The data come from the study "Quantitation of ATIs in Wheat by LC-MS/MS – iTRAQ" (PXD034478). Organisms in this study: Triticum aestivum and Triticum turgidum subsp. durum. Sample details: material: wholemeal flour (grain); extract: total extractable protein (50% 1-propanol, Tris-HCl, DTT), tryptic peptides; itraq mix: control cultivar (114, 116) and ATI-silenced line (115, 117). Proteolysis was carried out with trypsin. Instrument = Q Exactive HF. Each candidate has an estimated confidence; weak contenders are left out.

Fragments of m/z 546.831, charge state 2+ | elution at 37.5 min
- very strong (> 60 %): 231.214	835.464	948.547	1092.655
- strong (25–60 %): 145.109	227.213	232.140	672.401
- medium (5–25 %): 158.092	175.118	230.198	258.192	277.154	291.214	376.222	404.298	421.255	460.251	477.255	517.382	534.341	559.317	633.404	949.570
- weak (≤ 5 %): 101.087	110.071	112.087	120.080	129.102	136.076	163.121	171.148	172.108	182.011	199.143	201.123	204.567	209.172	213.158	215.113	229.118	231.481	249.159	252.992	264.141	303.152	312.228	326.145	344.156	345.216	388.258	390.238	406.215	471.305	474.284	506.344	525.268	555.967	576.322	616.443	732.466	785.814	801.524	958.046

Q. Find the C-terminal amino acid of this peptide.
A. Arginine [R].

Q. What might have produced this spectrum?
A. (itraq4)-IYIVVEGR (0.99)

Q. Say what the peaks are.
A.
- 112.087: imm R-NH3
- 136.076: imm Y
- 145.109: tag ion
- 158.092: y1-NH3
- 175.118: y1
- 215.113: y2-NH3
- 230.198: a1
- 232.140: y2
- 258.192: b1
- 312.228: internal IVV
- 344.156: y3-NH3
- 376.222: internal YIV
- 421.255: b2
- 460.251: y4
- 506.344: a3
- 534.341: b3
- 559.317: y5
- 633.404: b4
- 672.401: y6
- 835.464: y7
- 1092.655: precursor

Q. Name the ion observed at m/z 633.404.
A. For m/z 633.404, the assignment is b4: the first 4 residues (IYIV), charge 1+.

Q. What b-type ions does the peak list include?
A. b1, b2, b3 and b4.

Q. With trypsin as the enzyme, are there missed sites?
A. No.

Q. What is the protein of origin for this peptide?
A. Cupin type-1 domain-containing protein (TRITD_5Bv1G214030, A0A9R0XJR3, Triticum turgidum), residues 324 to 331; number of other genes with the same peptide: 2.